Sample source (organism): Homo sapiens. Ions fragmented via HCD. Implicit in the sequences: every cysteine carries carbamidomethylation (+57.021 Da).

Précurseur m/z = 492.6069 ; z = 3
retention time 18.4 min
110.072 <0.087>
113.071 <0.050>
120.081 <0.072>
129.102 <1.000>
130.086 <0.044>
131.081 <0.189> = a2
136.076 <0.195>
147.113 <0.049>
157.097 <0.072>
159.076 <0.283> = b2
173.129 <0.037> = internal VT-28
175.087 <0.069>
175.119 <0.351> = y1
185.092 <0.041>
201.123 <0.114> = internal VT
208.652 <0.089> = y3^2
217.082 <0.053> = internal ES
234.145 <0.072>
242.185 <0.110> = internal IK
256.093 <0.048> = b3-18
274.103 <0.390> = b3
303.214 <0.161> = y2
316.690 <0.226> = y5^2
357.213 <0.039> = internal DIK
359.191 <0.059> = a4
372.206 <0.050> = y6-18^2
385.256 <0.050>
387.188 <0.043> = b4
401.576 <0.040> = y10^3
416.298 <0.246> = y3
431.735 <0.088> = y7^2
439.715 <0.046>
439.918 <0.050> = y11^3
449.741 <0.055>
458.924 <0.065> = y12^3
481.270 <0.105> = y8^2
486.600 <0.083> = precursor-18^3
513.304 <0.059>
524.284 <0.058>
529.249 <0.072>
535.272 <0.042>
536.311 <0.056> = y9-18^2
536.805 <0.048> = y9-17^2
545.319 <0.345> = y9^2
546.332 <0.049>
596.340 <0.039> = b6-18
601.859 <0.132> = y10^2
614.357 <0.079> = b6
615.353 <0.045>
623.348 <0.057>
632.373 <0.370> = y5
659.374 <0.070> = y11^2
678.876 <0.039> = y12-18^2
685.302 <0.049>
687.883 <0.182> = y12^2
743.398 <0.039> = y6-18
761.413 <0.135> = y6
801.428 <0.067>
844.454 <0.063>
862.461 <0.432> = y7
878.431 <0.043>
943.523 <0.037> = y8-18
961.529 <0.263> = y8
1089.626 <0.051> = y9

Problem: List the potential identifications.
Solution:
1) TGDIKVTESEIKR - 0.99